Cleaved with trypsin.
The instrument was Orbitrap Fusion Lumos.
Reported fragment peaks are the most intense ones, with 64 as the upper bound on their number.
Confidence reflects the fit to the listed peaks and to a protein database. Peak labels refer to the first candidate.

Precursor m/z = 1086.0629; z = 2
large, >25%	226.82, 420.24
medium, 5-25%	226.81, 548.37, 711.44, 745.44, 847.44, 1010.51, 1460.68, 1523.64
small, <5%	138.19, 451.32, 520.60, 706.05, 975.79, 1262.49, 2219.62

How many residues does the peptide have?
Number of residues: 13.

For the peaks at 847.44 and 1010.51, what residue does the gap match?
Gap of 163.07 observed, consistent with residue mass 163.06 for tyrosine (Y).

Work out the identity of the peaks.
420.24 (b1), 451.32 (y1), 548.37 (y2), 711.44 (y3), 847.44 (b5), 1010.51 (b6), 1460.68 (b10)

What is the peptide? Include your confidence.
1) [TMTpro]-DPTTQYYTGEYPK[TMTpro], secure, 99%

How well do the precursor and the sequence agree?
The theoretical value, m/z 1086.0612, yields a relative error of +1.5 ppm.

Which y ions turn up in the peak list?
y1, y2 and y3.